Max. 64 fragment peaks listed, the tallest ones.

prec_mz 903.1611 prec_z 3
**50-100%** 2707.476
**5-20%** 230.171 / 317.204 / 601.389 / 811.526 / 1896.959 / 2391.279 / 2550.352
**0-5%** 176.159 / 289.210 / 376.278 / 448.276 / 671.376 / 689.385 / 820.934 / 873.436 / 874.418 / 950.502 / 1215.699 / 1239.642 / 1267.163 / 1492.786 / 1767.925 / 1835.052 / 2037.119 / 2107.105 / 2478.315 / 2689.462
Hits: {"[TMT6plex]-SPWASDFK[TMT6plex]DFQEPLPQK[TMT6plex]": "99%"}
PTMs: a TMT 6/10/11-plex tag on the N-terminus, a TMT 6/10/11-plex tag on K8 and a TMT 6/10/11-plex tag on K17
Calculated mass: 2706.4626 Da
Error: -0.4 ppm
Share of listed intensity explained: 84%
Backbone bonds with an ion: 9 of 16
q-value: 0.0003
Observed mass: 2706.461 Da
Order not shown by the fragments: P2-A4, S5-D6, F7-K8, F10-Q11, P13-L14, P15-Q16
Fragment matches: tag ion = 230.171, a1 = 289.210, b1 = 317.204, y1 = 376.278, y3 = 601.389, b4 = 671.376, b8^2 = 689.385, y5 = 811.526, b6 = 873.436, y8 = 1215.699, b9 = 1492.786, b11 = 1767.925, y11 = 1835.052, b12 = 1896.959, y13 = 2037.119, b14 = 2107.105, y16 = 2391.279, p = 2707.476

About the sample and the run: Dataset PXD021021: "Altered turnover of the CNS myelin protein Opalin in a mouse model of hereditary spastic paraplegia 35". Species sampled: Mus musculus. Sample conditions: material: brain myelin; mixed conditions: wild type and FA2H knockout at 6, 13 and 17 months. The proteins were cleaved with trypsin. The measurements were made on LTQ Orbitrap Velos. The software merged each recognised isotope cluster into one peak at charge 1.